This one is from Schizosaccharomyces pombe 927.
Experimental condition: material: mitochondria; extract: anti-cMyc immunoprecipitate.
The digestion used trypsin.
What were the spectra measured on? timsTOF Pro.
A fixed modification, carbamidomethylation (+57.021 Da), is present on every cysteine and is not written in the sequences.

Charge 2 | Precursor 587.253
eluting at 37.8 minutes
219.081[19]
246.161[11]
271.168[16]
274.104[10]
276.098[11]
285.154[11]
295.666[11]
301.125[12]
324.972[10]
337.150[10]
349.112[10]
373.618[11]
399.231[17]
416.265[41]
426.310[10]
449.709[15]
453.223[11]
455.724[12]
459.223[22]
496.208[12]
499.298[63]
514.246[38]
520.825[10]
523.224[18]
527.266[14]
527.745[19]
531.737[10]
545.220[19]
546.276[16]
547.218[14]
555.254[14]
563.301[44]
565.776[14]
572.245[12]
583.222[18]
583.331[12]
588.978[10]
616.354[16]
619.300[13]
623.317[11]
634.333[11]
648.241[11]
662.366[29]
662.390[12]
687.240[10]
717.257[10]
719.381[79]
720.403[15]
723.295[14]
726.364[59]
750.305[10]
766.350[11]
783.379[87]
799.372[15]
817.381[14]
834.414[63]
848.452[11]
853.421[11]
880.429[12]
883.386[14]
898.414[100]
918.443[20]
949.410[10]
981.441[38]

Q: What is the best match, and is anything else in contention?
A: GAM(+15.99)DGYM(+15.99)QLR (99%)

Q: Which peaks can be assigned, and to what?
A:
| m/z | ion |
|---|---|
| 276.098 | b3 |
| 399.231 | y3-NH3 |
| 416.265 | y3 |
| 449.709 | y7++ |
| 499.298 | y4-CH4SO |
| 523.224 | y8++ |
| 546.276 | y4-NH3 |
| 547.218 | b6-CH4SO |
| 555.254 | p-CH4SO++ |
| 563.301 | y4 |
| 662.366 | y5-CH4SO |
| 719.381 | y6-CH4SO |
| 726.364 | y5 |
| 766.350 | y6-NH3 |
| 783.379 | y6 |
| 834.414 | y7-CH4SO |
| 898.414 | y7 |

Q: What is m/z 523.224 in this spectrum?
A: The peak at m/z 523.224 is assigned to y8++, which represents the last 8 residues (MDGYMQLR), charge 2+.

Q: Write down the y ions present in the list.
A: y3, y4, y5, y6, y7 and y8.

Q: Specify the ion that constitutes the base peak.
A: mz=898.414; ion=y7; description=the last 7 residues (DGYMQLR), charge 1+